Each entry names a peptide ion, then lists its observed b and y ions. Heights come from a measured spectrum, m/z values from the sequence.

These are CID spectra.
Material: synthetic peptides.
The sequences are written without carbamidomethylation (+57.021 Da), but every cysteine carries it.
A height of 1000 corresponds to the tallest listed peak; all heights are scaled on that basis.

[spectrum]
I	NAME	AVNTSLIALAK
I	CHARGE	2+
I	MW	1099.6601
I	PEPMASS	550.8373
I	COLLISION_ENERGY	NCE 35
930.56 <1000> (y9)
883.52 <469> (b9)
628.44 <455> (y6)
715.47 <444> (y7)
515.32 <429> (y10^2)
515.36 <429> (y5)
402.27 <382> (y4)
218.15 <358> (y2)
816.52 <298> (y8)
465.78 <294> (y9^2)
331.23 <228> (y3)
770.44 <195> (b8)
386.20 <191> (b4)
473.24 <180> (b5)
699.40 <167> (b7)
586.32 <155> (b6)
171.11 <150> (b2)
954.56 <133> (b10)
285.16 <113> (b3)
358.24 <48> (y7^2)
408.76 <16> (y8^2)
258.18 <9> (y5^2)

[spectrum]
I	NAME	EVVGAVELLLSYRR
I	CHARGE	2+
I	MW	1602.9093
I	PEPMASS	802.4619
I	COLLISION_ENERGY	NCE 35
737.94 <1000> (y13^2)
688.41 <680> (y12^2)
1429.80 <566> (b13)
920.57 <529> (y7)
638.87 <431> (y11^2)
581.32 <245> (y4)
694.40 <234> (y5)
456.25 <201> (b5)
1049.61 <175> (y8)
460.79 <166> (y7^2)
684.36 <147> (b7)
910.52 <135> (b9)
555.31 <132> (b6)
610.36 <119> (y10^2)
1276.74 <116> (y11)
1148.68 <112> (y9)
525.31 <103> (y8^2)
574.84 <90> (y9^2)
494.28 <70> (y3)
1023.61 <59> (b10)
1219.72 <45> (y10)
385.21 <39> (b4)
1375.81 <37> (y12)
715.41 <36> (b13^2)
807.48 <32> (y6)
328.19 <32> (b3)
1474.87 <28> (y13)
1110.64 <26> (b11)
331.22 <25> (y2)
229.12 <19> (b2)
1273.70 <18> (b12)

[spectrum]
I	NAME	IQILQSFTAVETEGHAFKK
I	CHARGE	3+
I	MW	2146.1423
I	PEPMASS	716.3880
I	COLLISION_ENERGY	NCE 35
953.51 <1000> (y17^2)
896.97 <427> (y16^2)
840.42 <161> (y15^2)
776.39 <92> (y14^2)
242.15 <84> (b2)
683.41 <66> (b6)
355.23 <49> (b3)
468.32 <18> (b4)
1017.54 <17> (y18^2)
608.82 <17> (y11^2)
732.88 <15> (y13^2)
936.98 <12> (b17^2)
830.48 <12> (b7)
1001.03 <12> (b18^2)
630.37 <10> (y5)
596.38 <9> (b5)
917.48 <8> (y8)
931.52 <7> (b8)
687.39 <6> (y6)
1046.53 <6> (y9)
816.44 <6> (y7)
422.28 <5> (y3)
573.30 <5> (y10^2)
459.25 <5> (y8^2)
493.31 <4> (y4)
1002.56 <4> (b9)
863.44 <4> (b16^2)
344.20 <4> (y6^2)
827.93 <4> (b15^2)
275.21 <4> (y2)
523.77 <3> (y9^2)
1101.63 <3> (b10)
1145.59 <2> (y10)
1317.68 <2> (y12)
315.69 <2> (y5^2)
247.16 <1> (y4^2)
1460.76 <1> (b13)
1230.67 <1> (b11)
1872.95 <1> (b17)
1792.92 <1> (y16)
1216.63 <1> (y11)

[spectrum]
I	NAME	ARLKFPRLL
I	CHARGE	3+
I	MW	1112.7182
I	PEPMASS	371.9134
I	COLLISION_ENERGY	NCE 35
498.34 <1000> (y4)
308.70 <831> (b5^2)
469.32 <332> (b4)
323.21 <284> (y5^2)
249.67 <257> (y4^2)
645.41 <78> (y5)
228.15 <61> (b2)
357.23 <58> (b6^2)
616.39 <53> (b5)
401.29 <49> (y3)
341.23 <42> (b3)
491.82 <37> (b8^2)
435.28 <25> (b7^2)
235.17 <22> (b4^2)
443.80 <13> (y7^2)
245.19 <12> (y2)
132.10 <10> (y1)
387.26 <4> (y6^2)
521.85 <3> (y8^2)
201.15 <1> (y3^2)
773.50 <1> (y6)
171.12 <1> (b3^2)